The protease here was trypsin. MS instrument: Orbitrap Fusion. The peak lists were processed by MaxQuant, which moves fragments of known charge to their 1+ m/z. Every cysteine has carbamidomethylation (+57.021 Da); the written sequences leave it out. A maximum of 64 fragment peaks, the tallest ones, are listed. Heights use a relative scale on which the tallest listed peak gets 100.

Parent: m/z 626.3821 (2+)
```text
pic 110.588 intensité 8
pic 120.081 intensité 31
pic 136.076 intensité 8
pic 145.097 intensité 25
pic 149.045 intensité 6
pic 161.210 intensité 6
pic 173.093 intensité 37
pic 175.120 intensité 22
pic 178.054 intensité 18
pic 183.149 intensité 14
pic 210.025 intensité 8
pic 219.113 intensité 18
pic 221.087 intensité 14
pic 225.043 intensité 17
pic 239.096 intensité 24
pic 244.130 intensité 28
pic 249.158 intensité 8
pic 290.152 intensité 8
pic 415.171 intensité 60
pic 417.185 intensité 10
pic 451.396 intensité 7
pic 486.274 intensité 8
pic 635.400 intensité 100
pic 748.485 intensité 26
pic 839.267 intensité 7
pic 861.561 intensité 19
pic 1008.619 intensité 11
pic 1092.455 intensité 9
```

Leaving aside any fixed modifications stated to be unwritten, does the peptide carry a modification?
No, none to report.

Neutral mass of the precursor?
(m/z − 1.00728) × 2 = 1250.750 Da.

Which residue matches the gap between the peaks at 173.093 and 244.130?
Gap 71.037: alanine (A), residue mass 71.037.

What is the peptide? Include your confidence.
TAAFLLPLLHR - high

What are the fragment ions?
635.40 y5+ | 173.09 b2+ | 120.08 immonium F | 244.13 b3+ | 748.49 y6+ | 145.10 a2+ | 175.12 y1+ | 861.56 y7+ | 219.11 int. AF | 290.15 int. AAF | 486.27 b5-H2O+

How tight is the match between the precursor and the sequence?
Calculation gives m/z 626.3822, hence an error of -0.2 ppm.

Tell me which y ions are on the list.
y1, y5, y6 and y7.

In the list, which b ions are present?
b2 and b3.